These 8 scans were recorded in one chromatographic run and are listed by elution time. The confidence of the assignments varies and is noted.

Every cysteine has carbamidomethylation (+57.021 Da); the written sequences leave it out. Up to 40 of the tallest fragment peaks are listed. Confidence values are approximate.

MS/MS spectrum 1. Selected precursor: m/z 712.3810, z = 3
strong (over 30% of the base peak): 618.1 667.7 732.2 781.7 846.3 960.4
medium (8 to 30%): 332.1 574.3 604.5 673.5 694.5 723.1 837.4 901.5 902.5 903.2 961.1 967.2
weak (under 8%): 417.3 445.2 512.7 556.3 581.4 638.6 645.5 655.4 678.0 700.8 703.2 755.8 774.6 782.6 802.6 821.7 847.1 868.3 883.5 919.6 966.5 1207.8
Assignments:
673.5  y7
774.6  y8 +T
618.1  y12^2
667.7  y13^2 +V
781.7  y15^2 +VE
846.3  y16^2 +E
902.5  y17^2 +I
960.4  y18^2 +D
332.1  b3 +SED
445.2  b4 +I
574.3  b5 +E
802.6  b7 +VE
901.5  b8 +V
883.5  b8-18
417.3  a4
645.5  a6
723.1  b13-18^2 or y14-18^2
732.2  y14^2 or b13^2
837.4  y16-18^2 or y16-17^2
Call: SEDIEVEVPIHLTGEAIGVK
Estimated confidence: 0.99
Bonds covered: 8 of 19
Source protein: General stress protein Ctc (ctc, P14194)
Protein positions: 96-115
Peptide ends: one end was not made by the enzyme
Stretches of unproven order: S1-E2, V6-E7, P9-L12, G14-K20

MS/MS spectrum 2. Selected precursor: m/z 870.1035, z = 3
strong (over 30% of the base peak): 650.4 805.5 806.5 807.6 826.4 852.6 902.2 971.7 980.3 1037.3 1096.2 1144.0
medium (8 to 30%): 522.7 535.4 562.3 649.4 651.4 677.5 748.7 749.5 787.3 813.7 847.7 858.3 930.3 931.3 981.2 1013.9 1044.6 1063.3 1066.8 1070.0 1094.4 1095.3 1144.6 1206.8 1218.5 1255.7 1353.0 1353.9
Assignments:
535.4  y5
650.4  y6 +N(deam)
749.5  y7 +V
806.5  y8 +G
1206.8  y12
677.5  y13^2 +F
522.7  b9^2
1255.7  b11 +LV
852.6  b15^2
902.2  b16^2 +V
930.3  b17^2 +G
980.3  b18^2 +V
1037.3  b19^2 +N(deam)
1094.4  b21^2 +GG
1144.0  b22^2 +V
651.4  y6 13C
807.6  y8 13C
Call: TELKNDENVLVFGEDVGVN(deam)GGVFR
Estimated confidence: 0.85
Runners-up: none of these 0.15
Bonds covered: 10 of 23
Source protein: Pyruvate dehydrogenase E1 component subunit beta (pdhB, P21882)
Protein positions: 16-39
Stretches of unproven order: T1-V9, L10-V11, G13-D15, F23-R24

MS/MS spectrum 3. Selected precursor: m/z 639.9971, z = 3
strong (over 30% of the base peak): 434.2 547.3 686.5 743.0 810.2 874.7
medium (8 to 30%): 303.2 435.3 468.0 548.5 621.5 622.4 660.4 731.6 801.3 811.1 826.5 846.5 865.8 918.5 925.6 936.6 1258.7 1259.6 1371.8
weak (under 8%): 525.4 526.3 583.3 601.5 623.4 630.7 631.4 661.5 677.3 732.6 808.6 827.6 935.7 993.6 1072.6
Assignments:
303.2  y2 +QR
434.2  y3 +M
547.3  y4 +L
660.4  y5 +I
731.6  y6 +A
846.5  y7 +D
993.6  y8 +F
810.2  y14^2
874.7  y15^2 +E
826.5  b8
925.6  b9 +V
1072.6  b10 +F
1258.7  b12 +DA
1371.8  b13 +I
686.5  b13^2
743.0  b14^2 +L
865.8  y15-18^2
622.4  b6-18
677.3  b13-18^2
801.3  y14-18^2 or y14-17^2
435.3  y3 13C
548.5  y4 13C
661.5  y5 13C
827.6  b8 13C
1259.6  b12 13C
Call: GIEPNESVVFDAILMQR
Estimated confidence: 0.99
Bonds covered: 10 of 16
Source protein: Large ribosomal subunit protein uL4 (rplD, P42921)
Protein positions: 25-41
Peptide ends: one end was not made by the enzyme
Stretches of unproven order: G1-I2, P4-V8, Q16-R17

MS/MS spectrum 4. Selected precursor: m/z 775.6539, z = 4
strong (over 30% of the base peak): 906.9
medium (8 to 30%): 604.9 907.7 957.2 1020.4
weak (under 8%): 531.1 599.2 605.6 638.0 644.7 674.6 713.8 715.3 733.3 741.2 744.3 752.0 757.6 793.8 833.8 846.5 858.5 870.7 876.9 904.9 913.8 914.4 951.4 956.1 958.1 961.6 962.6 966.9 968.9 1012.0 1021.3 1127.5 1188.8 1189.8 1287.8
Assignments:
744.3  y14^2
793.8  y15^2 +V
906.9  y17^2 +PE
604.9  y17^3
956.1  y18^2 +V
1020.4  y19^2 +Q
1127.5  y21^2 +DV
957.2  y26^3
846.5  b7
961.6  b8 +D
1188.8  b10 +VQ
1287.8  b11 +V
962.6  b8 13C
1189.8  b10 13C
Call: TEEMNQIDVQVPEVGDVVKGIVTKVEDK with an M+1 precursor
Estimated confidence: 0.85
Runners-up: none of these 0.15
Bonds covered: 8 of 27
Source protein: Small ribosomal subunit protein bS1 homolog (ypfD, P38494)
Protein positions: 2-29
Stretches of unproven order: T1-E2, E3-I7, P12-E13, G15-K28

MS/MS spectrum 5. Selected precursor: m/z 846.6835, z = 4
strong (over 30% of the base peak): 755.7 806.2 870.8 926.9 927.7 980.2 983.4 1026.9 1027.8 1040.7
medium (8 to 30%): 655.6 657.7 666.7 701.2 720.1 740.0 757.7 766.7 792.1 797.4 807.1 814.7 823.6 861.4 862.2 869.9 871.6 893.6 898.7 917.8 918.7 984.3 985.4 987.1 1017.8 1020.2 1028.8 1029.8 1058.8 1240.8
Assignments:
870.8  y16^2
926.9  y17^2 +I
983.4  y18^2 +L
1026.9  y19^2 +S
766.7  b15^2
Call: GLEMASKNSQDGISLIQTAEGALTETHAILQ(deam)R
Estimated confidence: 0.20
Runners-up: GLEMASKNSQDGISLIQTAEGALTETHAILQR with an M+1 precursor 0.15; GLEMASKNSQ(deam)DGISLIQTAEGALTETHAILQR 0.15; GLEMASKNSQDGISLIQ(deam)TAEGALTETHAILQR 0.15; none of these 0.35

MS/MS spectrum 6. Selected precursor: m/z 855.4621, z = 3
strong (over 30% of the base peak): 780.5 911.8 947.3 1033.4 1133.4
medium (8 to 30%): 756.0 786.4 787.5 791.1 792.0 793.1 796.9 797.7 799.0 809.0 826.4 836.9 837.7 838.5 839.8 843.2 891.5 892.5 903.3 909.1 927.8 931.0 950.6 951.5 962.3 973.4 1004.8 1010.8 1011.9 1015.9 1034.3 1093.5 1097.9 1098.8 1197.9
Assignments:
796.9  y14^2
911.8  y16^2 +QT
947.3  y17^2 +A
1004.8  y18^2 +D
1033.4  y19^2 +G
1097.9  y20^2 +E
1133.4  y21^2 +A
1197.9  y22^2 +E
Call: AVEAEGDAQTGINIVLRALEEPIR
Estimated confidence: 0.90
Bonds covered: 8 of 23
Source protein: Chaperonin GroEL (groEL, P28598)
Protein positions: 426-449
Peptide ends: one end was not made by the enzyme
Stretches of unproven order: A1-V2, Q9-T10, G11-R24

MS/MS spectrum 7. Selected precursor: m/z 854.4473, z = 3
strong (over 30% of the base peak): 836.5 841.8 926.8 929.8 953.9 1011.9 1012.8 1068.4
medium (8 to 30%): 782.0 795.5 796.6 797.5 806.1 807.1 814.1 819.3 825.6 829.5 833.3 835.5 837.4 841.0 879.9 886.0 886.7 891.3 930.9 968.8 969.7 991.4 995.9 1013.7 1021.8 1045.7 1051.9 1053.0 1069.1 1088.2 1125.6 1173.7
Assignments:
806.1  y15^2
841.8  y16^2 +A
891.3  y17^2 +V
926.8  y18^2 +A
1011.9  y20^2 +GI
1068.4  y21^2 +I
1125.6  y10 or y22^2
Call: FYDIGIAVAADEGLVVPVVRDADR with an M+1 precursor
Estimated confidence: 0.60
Runners-up: none of these 0.40

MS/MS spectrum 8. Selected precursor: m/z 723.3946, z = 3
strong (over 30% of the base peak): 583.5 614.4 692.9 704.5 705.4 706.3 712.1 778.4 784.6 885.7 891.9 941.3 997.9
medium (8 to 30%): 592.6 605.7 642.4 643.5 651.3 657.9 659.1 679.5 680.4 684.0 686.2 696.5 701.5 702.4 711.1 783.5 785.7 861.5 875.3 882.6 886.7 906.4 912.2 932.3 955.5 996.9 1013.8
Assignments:
614.4  y5
784.6  y7 +GI
885.7  y8 +T
1013.8  y9 +Q
583.5  b6
783.5  b8 +EA
642.4  b13^2
692.9  b14^2 +T
891.9  b18^2
941.3  b19^2 +V
997.9  b20^2 +L
785.7  y7 13C
886.7  y8 13C
Call: NKVAAVEAEGDAQTGINIVLR
Estimated confidence: 0.99
Bonds covered: 9 of 20
Source protein: Chaperonin GroEL (groEL, P28598)
Protein positions: 422-442
Peptide ends: one end was not made by the enzyme
Stretches of unproven order: N1-V6, E7-A8, E9-A12, G15-I16, N17-I18

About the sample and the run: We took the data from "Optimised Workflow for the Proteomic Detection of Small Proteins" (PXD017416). The sample was taken from Bacillus subtilis subsp. subtilis str. 168. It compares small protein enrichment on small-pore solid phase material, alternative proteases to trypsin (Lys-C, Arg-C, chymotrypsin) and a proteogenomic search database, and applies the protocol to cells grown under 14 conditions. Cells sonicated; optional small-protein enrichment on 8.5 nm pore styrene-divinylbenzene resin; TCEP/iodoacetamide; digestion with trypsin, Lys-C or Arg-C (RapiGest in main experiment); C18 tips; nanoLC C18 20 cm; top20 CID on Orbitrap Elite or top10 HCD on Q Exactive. Recorded for this sample: strain: 168 trp+; material: cells (intracellular proteins); extract: Arg-C digest; method: LTQ Orbitrap Elite, CID. Proteins were proteolysed with trypsin. These are CID spectra. The fragment scans are low resolution (about ±0.5 m/z).